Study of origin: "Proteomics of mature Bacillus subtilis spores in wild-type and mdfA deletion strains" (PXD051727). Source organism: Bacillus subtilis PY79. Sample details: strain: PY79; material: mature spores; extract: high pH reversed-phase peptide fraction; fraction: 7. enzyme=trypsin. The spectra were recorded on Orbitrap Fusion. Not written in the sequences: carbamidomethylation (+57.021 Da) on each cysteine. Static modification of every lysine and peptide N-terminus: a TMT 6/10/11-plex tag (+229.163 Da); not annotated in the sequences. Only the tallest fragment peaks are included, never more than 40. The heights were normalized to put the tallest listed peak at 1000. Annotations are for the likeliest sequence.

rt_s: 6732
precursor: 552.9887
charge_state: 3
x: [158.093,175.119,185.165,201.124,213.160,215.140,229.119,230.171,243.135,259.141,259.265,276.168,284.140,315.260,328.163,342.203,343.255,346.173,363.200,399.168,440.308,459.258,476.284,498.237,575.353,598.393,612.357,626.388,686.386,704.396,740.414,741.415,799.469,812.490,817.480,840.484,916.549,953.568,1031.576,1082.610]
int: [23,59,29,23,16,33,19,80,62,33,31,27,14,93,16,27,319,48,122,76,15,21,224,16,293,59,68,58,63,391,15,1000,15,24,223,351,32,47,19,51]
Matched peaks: 175.119: y1+ +R, 276.168: y2+ +T, 363.200: y3+ +S, 476.284: y4+ +I, 575.353: y5+ +V, 704.396: y6+ +E, 817.480: y7+ +L, 916.549: y8+ +V, 1031.576: y9+ +D, 343.255: b1+ +I, 440.308: b2+ +P, 626.388: b3+ +W, 741.415: b4+ +D, 840.484: b5+ +V, 953.568: b6+ +L, 1082.610: b7+ +E, 158.093: y1-NH3+, 259.141: y2-NH3+, 346.173: y3-NH3+, 459.258: y4-NH3+, 686.386: y6-H2O+, 799.469: y7-H2O+, 315.260: a1+, 598.393: a3+, 812.490: a5+, 185.165: internal-VL-CO, 201.124: internal-IS, 213.160: internal-VL, 215.140: internal-LE-CO, 229.119: internal-EV, 243.135: internal-LE, 284.140: internal-PW, 342.203: internal-VLE, 399.168: internal-PWD, 498.237: internal-PWDV, 230.171: tag ion
Call: IPWDVLEVISTR (confidence 0.99)
Modified residues: only the fixed ones
Formula: C74[13C]4H126N17[15N]O21
Calculated monoisotopic mass: 1655.9449 Da
Intensity explained: 97%
Bond coverage: 11 of 11
Protein's organism: Bacillus subtilis
Residues the ladder does not order: none